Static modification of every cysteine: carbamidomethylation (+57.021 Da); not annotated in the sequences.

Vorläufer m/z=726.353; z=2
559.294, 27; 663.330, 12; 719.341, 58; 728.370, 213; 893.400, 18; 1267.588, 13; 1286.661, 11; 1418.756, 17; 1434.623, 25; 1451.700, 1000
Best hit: KGEMLSMEGKGER (tentative)
Peak assignments: b5+ = 559.294 | y8+ = 893.400 | p+ = 1451.700

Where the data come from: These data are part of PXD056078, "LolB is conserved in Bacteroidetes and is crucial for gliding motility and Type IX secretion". Taxon: Flavobacterium johnsoniae. Digest: trypsin. Instrument | timsTOF Pro.